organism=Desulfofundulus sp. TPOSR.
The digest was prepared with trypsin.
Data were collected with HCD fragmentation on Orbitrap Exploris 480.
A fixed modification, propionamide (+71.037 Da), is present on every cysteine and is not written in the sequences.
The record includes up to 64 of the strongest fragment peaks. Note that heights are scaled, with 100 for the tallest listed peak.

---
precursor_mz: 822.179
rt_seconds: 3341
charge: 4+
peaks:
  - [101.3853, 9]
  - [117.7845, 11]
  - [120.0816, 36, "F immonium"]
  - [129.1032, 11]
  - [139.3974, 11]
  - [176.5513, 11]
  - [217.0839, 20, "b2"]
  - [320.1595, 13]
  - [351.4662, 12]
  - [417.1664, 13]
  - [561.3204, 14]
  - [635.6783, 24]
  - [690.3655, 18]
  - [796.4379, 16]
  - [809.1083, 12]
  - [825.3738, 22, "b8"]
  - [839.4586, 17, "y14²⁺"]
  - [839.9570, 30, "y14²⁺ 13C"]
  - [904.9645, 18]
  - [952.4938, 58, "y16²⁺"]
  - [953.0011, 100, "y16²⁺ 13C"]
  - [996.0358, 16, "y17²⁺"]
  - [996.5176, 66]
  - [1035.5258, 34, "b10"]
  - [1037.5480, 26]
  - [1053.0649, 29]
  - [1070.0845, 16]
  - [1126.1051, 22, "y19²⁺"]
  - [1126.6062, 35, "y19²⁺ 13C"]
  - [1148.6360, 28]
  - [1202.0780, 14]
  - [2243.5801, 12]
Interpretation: SEHGVISDPIFLSPESPISEALLLMERYR
Match confidence: 60%
Not ruled out: something unlisted, 40%
Measured neutral mass: 3284.687 Da